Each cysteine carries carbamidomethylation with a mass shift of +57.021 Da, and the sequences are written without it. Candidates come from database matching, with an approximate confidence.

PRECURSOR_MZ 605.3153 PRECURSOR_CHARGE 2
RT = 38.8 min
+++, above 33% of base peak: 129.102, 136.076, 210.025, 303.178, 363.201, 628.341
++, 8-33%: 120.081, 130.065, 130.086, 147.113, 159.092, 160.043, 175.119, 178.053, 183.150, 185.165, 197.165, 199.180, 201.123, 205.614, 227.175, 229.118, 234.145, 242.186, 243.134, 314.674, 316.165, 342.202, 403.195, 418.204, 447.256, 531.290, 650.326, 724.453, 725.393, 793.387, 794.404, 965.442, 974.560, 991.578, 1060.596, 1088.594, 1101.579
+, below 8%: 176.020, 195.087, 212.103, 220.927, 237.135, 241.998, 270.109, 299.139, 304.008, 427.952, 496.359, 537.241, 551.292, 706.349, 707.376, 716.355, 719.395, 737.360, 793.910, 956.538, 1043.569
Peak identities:
m/z 195.09: b2
m/z 537.24: b5
m/z 650.33: b6
m/z 737.36: b7
m/z 965.44: b9
m/z 227.18: y2-H2O
m/z 342.20: y3-NH3
Hits:
* GHLDNISNNLL 70%
Measured neutral mass: 1208.616 Da

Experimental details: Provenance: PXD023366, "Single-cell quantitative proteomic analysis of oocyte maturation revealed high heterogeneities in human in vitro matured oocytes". The sample was taken from Homo sapiens. Single-cell label-free proteomics compared human oocytes at the germinal vesicle (immature) stage with metaphase II oocytes matured in vitro or in vivo, to describe protein changes during maturation and heterogeneity of in vitro matured oocytes. Several oocytes were often taken from the same donor. Conditions of this sample: material: oocyte (single cell); time: germinal vesicle stage; treatment: none (immature). Enzymatic digestion was performed using trypsin. Instrument: Q Exactive HF; fragmentation: HCD.